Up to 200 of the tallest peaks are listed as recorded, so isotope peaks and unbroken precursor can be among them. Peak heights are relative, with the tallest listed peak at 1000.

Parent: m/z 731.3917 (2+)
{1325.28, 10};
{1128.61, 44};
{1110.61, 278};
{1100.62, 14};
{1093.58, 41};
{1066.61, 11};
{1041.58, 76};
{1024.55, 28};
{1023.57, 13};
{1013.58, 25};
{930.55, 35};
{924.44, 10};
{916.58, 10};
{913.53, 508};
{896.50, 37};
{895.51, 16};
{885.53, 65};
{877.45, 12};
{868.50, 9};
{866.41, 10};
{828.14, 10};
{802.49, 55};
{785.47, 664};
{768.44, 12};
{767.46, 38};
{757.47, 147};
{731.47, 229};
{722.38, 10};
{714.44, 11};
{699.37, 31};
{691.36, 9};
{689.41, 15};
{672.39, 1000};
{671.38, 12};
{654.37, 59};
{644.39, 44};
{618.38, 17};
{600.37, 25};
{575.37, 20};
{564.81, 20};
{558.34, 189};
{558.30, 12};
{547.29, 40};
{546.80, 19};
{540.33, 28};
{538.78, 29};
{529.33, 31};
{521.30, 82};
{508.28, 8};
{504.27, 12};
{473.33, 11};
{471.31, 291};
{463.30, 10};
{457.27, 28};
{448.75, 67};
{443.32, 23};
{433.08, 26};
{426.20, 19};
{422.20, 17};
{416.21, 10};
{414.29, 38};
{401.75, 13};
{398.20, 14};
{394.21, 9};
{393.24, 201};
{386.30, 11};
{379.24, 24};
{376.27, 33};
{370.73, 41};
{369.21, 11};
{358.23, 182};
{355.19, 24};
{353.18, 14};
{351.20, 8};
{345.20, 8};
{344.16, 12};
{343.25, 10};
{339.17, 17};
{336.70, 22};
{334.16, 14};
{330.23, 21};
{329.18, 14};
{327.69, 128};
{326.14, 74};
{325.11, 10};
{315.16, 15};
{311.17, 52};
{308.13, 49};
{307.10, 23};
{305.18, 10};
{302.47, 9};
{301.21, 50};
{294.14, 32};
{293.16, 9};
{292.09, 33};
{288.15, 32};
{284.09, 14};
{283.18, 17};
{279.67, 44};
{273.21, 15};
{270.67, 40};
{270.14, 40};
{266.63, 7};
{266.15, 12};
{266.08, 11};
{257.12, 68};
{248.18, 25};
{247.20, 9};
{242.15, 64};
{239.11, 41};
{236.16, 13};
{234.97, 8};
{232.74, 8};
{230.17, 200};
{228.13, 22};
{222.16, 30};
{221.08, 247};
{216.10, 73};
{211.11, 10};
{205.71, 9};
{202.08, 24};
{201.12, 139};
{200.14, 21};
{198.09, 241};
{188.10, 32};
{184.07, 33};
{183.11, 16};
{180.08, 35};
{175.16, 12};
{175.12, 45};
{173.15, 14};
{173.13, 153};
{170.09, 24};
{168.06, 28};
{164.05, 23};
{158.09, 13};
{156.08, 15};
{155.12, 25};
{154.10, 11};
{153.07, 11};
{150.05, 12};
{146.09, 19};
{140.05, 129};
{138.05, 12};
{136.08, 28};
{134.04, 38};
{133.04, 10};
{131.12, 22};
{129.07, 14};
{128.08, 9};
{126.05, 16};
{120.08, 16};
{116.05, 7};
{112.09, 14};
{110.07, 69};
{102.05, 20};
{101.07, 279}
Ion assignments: 101.07: imm Q | 134.04: y1 | 173.13: internal IS-CO | 183.11: internal IS-H2O | 184.07: internal SN-H2O | 188.10: internal QS-CO | 198.09: internal QS-H2O | 200.14: internal NL-CO | 201.12: internal IS | 202.08: internal SN | 216.10: internal QS | 221.08: y2 | 228.13: internal NL | 230.17: intact tag | 242.15: internal LQ | 257.12: internal QQ | 270.14: internal SIS-H2O | 288.15: internal SIS | 311.17: internal QSI-H2O | 315.16: internal ISN | 326.14: internal QQS-H2O | 329.18: internal QSI | 330.23: a1 | 334.16: y3 | 344.16: internal QQS | 358.23: b1 | 416.21: internal QSIS | 443.32: a2 | 471.31: b2 | 540.33: b3-H2O | 558.34: b3 | 644.39: a4 | 654.37: b4-H2O | 672.39: b4 | 722.38: parent-H2O++ | 757.47: a5 | 767.46: b5-H2O | 768.44: b5-NH3 | 785.47: b5 | 885.53: a6 | 895.51: b6-H2O | 896.50: b6-NH3 | 913.53: b6 | 1013.58: a7 | 1023.57: b7-H2O | 1024.55: b7-NH3 | 1041.58: b7 | 1100.62: a8 | 1110.61: b8-H2O | 1128.61: b8
Candidates, best first:
1) [TMT6plex]-QISNLQQSISD (prob. 99%)
Formula: C58[13C]4H105N16[15N]O23; Intensity explained: 67%; Bonds covered: 10 of 10; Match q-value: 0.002; Protein match: Keratin, type II cytoskeletal 1 (KRT1, P04264); Protein's organism: Homo sapiens; Neutral mass: 1460.769 Da; Specificity: one end was not made by the enzyme; Residues whose order the peaks leave open: none

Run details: The sample under study is from Nematostella vectensis. Experimental condition: material: decellularized mesoglea (extracellular matrix). Protease: trypsin. Measurements were performed with Q Exactive as the instrument.